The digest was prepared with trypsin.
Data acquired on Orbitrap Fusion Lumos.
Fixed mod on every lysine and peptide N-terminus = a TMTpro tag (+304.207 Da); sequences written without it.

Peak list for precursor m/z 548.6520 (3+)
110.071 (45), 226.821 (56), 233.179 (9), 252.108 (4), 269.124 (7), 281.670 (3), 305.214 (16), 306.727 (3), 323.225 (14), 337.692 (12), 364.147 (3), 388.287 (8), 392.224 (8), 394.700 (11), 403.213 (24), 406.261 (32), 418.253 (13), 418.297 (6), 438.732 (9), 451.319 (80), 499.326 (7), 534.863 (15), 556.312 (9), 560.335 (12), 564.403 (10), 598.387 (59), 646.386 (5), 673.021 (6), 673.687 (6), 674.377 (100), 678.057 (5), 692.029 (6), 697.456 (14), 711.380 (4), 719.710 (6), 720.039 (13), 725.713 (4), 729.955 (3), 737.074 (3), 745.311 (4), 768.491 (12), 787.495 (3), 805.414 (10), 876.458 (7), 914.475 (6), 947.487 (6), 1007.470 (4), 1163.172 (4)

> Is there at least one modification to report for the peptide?
Modifications to report: none.

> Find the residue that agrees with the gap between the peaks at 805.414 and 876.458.
Gap 71.044: alanine (A), residue mass 71.037.

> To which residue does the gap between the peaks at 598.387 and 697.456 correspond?
The difference is 99.069, which corresponds to valine (V), residue mass 99.068.

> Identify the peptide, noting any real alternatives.
TPGNMAAVFK (confident, 99%)

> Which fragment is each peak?
b(4) = 674.377 | y(1) = 451.319 | y(2) = 598.387 | b(1) = 406.261 | whole tag = 305.214 | y(3) = 697.456 | y(4) = 768.491 | b(3) = 560.335 | b(5) = 805.414 | int PGN = 269.124 | b(6) = 876.458 | b(7) = 947.487 | a(4) = 646.386

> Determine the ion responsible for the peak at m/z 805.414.
That peak, m/z 805.414, is b(5): the first 5 residues (TPGNM), charge 1+.

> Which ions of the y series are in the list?
y1, y2, y3 and y4.

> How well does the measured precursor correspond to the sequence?
Using the theoretical m/z of 548.6527, one obtains an error of -1.2 ppm.

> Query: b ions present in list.
b1, b3, b4, b5, b6 and b7.